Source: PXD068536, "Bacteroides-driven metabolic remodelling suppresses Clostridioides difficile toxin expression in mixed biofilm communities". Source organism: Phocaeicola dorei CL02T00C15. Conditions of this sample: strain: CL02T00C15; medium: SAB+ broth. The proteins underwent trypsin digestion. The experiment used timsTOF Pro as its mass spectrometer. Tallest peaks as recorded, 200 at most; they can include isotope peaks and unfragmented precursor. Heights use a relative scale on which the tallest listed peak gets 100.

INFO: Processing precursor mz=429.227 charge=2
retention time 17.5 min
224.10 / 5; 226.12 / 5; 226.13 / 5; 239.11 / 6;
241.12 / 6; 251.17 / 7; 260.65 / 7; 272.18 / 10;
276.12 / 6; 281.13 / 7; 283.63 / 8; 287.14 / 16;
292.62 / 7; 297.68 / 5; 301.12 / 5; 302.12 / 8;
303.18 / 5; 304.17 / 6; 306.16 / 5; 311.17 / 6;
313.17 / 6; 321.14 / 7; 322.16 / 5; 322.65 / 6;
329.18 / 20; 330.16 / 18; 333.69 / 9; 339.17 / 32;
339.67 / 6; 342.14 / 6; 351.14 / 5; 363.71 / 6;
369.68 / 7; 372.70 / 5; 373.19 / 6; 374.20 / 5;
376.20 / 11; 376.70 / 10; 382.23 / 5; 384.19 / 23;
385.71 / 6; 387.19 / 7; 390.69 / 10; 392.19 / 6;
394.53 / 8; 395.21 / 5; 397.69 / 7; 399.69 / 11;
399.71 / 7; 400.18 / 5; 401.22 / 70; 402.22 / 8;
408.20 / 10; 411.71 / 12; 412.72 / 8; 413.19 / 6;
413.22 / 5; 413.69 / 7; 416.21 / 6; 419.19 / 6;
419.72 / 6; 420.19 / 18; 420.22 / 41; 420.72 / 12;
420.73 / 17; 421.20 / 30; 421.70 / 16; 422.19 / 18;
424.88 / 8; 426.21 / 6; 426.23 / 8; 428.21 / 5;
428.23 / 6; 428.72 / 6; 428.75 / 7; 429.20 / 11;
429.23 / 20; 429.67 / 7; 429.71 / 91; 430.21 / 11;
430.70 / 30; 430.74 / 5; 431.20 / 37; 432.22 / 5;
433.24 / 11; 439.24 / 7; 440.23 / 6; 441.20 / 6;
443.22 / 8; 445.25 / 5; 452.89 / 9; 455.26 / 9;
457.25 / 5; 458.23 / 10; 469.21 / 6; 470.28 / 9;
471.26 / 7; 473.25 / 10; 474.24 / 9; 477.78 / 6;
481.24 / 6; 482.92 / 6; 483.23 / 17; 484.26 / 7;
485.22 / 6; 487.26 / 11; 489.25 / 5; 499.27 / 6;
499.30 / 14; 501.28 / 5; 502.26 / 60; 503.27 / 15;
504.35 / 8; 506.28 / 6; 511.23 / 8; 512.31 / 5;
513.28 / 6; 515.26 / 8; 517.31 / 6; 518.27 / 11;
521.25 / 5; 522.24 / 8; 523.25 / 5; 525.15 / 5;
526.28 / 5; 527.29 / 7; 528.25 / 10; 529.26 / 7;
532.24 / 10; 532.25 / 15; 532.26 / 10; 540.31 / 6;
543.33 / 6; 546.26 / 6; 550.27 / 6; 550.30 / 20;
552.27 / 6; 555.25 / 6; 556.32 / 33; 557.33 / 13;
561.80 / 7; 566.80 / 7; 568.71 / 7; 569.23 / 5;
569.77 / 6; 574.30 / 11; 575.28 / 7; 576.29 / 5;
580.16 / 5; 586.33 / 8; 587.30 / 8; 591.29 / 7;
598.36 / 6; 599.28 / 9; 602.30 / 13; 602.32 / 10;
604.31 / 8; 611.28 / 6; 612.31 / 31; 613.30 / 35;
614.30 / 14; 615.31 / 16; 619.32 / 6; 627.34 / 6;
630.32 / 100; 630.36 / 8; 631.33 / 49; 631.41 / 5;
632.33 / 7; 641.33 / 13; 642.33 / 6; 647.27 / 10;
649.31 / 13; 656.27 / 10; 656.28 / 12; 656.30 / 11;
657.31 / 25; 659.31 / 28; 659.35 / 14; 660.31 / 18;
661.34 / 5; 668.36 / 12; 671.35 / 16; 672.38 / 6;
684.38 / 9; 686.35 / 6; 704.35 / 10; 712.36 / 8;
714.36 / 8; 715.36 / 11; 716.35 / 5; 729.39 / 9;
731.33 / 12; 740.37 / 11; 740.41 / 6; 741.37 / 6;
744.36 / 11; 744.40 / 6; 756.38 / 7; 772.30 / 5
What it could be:
* QVQTPER, probability 0.98
Share of listed intensity explained: 24%; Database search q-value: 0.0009
Fragment annotation:
  304.17 y2
  401.22 y3
  502.26 y4
  630.32 y5
  729.39 y6
  384.19 y3-NH3
  484.26 y4-H2O
  612.31 y5-H2O
  613.30 y5-NH3
  712.36 y6-NH3
  339.17 b3-NH3
  420.22 precursor-H2O^2
  420.72 precursor-NH3^2
  311.17 internal-VQT-H2O
  329.18 internal-VQT
  426.23 internal-VQTP
  402.22 y3 isotope
  631.33 y5 isotope
  632.33 y5 2nd isotope